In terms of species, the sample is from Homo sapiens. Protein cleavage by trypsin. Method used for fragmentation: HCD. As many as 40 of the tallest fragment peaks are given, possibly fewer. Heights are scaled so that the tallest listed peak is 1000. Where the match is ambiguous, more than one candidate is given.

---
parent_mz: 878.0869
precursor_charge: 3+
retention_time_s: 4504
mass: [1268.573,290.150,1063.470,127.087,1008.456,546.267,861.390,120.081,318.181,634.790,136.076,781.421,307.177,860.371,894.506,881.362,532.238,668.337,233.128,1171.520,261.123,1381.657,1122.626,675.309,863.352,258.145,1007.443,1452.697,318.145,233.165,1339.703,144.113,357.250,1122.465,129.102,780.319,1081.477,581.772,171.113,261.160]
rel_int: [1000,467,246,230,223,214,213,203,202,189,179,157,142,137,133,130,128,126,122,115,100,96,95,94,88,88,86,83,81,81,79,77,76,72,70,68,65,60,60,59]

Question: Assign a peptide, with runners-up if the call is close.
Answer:
1) (carb)-KYSNEDTLSVALPYFWEHFDK | high

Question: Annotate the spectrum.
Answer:
| m/z | ion |
|---|---|
| 546.267 | y4 |
| 675.309 | y5 |
| 861.390 | y6 |
| 1008.456 | y7 |
| 1171.520 | y8 |
| 1268.573 | y9 |
| 634.790 | y9 2+ |
| 1381.657 | y10 |
| 1452.697 | y11 |
| 780.319 | b6 |
| 881.362 | b7 |
| 1081.477 | b9 |
| 129.102 | y1-H2O |
| 318.145 | b2-NH3 |
| 863.352 | b7-H2O |
| 1063.470 | b9-H2O |
| 532.238 | b9-H2O 2+ |
| 581.772 | b10-H2O 2+ |
| 144.113 | a1 |
| 307.177 | a2 |
| 171.113 | internal VA |
| 233.128 | internal PY-CO |
| 258.145 | internal SVA |
| 261.123 | internal PY |
| 860.371 | internal PYFWEH |
| 120.081 | imm(F) |
| 136.076 | imm(Y) |

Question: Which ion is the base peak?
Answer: m/z: 1268.573 | Ion: y9 | Description: the last 9 residues (PYFWEHFDK), charge 1+

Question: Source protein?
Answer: Elongation factor 1-gamma (EEF1G, P26641), residues 296 to 316.

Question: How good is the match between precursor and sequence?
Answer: The calculated value is m/z 878.0833, and the resulting error is +4.1 ppm.

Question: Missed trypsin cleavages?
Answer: Yes; the enzyme missed 1, after K1.